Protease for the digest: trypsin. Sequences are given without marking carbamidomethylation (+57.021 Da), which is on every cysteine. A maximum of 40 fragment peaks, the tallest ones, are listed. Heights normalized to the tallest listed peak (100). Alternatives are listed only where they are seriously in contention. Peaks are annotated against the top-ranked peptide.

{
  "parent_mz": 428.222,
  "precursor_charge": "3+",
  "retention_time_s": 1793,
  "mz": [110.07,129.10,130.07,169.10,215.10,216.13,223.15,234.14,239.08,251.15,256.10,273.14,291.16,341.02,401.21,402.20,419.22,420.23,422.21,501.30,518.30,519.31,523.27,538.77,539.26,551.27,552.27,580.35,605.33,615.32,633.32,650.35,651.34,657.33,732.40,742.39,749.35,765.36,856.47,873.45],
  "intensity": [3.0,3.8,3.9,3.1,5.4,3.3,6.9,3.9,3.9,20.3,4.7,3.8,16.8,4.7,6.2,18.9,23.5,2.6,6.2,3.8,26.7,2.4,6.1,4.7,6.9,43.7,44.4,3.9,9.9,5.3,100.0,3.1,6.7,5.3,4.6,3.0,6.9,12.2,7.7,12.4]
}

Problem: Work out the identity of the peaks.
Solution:
- 291.16: y3+ +GSK
- 419.22: y4+ +Q
- 518.30: y5+ +V
- 633.32: y6+ +D
- 732.40: y7+ +V
- 251.15: b2+ +HL
- 551.27: b4+ +WN
- 650.35: b5+ +V
- 765.36: b6+ +D
- 216.13: y2-H2O+
- 401.21: y4-H2O+
- 402.20: y4-NH3+
- 615.32: y6-H2O+
- 223.15: a2+
- 215.10: int VD
- 110.07: immonium H

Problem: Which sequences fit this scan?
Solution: HLWNVDVQGSK [high]

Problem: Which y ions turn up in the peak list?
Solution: y3, y4, y5, y6 and y7.

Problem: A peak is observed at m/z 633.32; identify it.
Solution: The ion y6+ gives the peak at m/z 633.32; it corresponds to the last 6 residues (DVQGSK), charge 1+.

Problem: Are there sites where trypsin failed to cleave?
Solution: No missed cleavages.

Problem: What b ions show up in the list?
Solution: b2, b4, b5 and b6.